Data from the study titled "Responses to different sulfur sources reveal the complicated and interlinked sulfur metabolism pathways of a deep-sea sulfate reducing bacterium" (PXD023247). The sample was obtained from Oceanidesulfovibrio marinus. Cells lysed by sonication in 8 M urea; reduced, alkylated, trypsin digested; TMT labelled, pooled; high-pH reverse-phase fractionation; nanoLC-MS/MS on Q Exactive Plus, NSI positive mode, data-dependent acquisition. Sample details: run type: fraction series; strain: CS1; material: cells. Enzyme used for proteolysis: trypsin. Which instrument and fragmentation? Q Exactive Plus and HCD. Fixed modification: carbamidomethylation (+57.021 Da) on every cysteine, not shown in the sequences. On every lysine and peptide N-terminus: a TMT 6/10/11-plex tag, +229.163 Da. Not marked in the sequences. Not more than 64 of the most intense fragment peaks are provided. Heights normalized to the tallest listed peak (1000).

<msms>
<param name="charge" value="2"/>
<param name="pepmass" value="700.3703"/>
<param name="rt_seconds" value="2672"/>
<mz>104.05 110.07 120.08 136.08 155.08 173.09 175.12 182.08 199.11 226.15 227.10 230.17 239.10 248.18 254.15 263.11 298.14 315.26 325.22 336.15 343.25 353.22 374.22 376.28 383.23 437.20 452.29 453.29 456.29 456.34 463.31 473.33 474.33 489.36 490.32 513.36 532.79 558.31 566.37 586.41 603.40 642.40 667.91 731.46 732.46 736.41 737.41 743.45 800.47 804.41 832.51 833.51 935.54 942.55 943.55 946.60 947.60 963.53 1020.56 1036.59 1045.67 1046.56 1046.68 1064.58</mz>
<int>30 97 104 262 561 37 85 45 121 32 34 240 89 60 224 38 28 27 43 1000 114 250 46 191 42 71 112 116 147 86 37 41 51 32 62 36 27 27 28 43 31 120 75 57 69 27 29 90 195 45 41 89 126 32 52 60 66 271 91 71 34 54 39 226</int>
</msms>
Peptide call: LLGETGYTPGY
Posterior probability: 0.99
Mods: only the fixed ones
Elemental formula: C62[13C]4H99N12[15N]O20
Explained intensity: 57%
Bond coverage: 10 of 10
From protein: (4Fe-4S)-binding protein (DQK91_17285, A0A6P1ZDW0)
Protein positions: 285-295
Organism: Oceanidesulfovibrio marinus
Observed mass: 1398.726 Da
Peptide ends: one end was not made by the enzyme
Stretches of unproven order: none
Fragment assignments: y(1) 182.08; y(2) 239.10; y(3) 336.15; y(4) 437.20; b(1) 343.25; b(2) 456.34; b(3) 513.36; b(4) 642.40; b(5) 743.45; b(6) 800.47; b(7) 963.53; b(8) 1064.58; b(8)-H2O 1046.56; a(1) 315.26; a(7) 935.54; a(8) 1036.59; PG internal 155.08; TP internal 199.11; immonium Y 136.08; whole tag 230.17